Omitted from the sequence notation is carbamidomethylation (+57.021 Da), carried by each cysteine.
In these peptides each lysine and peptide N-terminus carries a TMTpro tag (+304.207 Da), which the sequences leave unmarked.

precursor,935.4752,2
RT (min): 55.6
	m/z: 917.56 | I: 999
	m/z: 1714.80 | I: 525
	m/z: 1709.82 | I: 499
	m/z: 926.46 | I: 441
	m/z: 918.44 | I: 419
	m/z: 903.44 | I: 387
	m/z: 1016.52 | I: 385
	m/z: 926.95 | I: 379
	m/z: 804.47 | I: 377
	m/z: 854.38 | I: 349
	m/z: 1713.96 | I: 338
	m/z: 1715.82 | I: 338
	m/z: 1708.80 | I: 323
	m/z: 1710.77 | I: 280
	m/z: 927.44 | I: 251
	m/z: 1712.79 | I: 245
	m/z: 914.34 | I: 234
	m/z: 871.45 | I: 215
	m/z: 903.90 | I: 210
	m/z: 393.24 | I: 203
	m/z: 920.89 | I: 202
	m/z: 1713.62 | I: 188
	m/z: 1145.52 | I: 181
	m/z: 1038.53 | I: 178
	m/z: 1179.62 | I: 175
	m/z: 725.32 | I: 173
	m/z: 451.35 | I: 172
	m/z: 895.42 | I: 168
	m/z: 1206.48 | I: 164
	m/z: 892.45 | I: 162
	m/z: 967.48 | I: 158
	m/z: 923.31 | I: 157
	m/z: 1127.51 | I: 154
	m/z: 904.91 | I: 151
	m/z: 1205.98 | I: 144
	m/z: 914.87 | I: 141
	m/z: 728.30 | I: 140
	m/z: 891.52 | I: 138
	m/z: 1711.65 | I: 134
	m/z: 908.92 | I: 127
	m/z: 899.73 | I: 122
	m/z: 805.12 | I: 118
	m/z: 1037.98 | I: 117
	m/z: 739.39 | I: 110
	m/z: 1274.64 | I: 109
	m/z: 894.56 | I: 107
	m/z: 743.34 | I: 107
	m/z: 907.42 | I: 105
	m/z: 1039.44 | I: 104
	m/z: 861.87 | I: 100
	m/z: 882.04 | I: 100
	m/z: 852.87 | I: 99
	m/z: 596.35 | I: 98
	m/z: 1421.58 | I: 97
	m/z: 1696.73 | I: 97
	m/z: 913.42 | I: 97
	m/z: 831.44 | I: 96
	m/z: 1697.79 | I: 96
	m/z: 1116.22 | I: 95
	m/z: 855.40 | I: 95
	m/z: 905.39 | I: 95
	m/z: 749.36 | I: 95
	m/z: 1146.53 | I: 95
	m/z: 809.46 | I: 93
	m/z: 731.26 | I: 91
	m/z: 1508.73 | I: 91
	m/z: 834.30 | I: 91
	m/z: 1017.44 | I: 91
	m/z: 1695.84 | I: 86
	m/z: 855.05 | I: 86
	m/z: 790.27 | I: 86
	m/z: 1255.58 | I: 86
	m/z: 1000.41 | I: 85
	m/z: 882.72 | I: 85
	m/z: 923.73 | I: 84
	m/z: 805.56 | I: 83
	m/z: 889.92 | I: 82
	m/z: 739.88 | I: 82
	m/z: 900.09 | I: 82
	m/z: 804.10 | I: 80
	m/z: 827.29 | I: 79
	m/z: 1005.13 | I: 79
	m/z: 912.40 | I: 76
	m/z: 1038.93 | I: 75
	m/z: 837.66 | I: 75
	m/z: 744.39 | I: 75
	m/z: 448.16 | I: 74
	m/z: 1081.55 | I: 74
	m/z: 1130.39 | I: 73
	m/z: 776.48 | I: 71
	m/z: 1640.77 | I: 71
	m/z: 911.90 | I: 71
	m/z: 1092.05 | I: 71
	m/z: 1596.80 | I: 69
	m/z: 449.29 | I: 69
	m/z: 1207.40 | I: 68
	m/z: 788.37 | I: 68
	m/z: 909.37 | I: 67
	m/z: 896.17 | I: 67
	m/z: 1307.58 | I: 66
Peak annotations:
- 743.34: y6
- 903.44: y7 +C
- 1016.52: y8 +L
- 1145.52: y9 +E
- 1274.64: y10 +E
- 1421.58: y11 +F
- 1508.73: y12 +S
- 449.29: b2 +GS
- 596.35: b3 +F
- 725.32: b4 +E
- 854.38: b5 +E
- 967.48: b6 +L
- 1127.51: b7 +C
- 1255.58: b8 +Q
- 1596.80: b11 +NQV
- 1695.84: b12 +V
- 926.46: p-H2O 2+
- 1017.44: y8 isotope
- 1146.53: y9 isotope
- 1696.73: b12 isotope
Peptide call: GSFEELCQNQVVR
Assignment confidence: 99%
Chemical formula: C73[13C]7H129N21[15N]2O26S
Error: -0.9 ppm
Cleavages seen: 10 of 12
Source protein: Long-chain-fatty-acid--CoA ligase 5 (ACSL5, Q9ULC5)
Protein positions: 604-616
Observed mass: 1868.936 Da
Order not shown by the fragments: N9-V11

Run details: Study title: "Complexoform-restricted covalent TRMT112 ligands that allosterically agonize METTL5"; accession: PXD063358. The origin of the sample is Homo sapiens. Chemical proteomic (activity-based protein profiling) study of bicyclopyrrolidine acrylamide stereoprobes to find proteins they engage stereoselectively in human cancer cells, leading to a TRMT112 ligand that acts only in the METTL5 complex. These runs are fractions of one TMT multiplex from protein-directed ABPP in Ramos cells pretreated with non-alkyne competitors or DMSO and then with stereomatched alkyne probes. Conditions of this sample: strain: Ramos; material: cells; extract: streptavidin enrichment of probe-labelled proteins (protein-directed ABPP); method: TMT multiplex, MS3, Orbitrap; multiplexed conditions: DMSO or competitors FWG-1A, FWG-1B, FWG-2A, FWG-2B (50 µM, 3 h) followed by alkyne probes FWG-3A, FWG-3B, FWG-4A, FWG-4B (10 µM, 1 h); fraction: 06. Proteolysis: trypsin. Fragmentation mode: CID. Expect fragment mass errors of up to 0.5 m/z.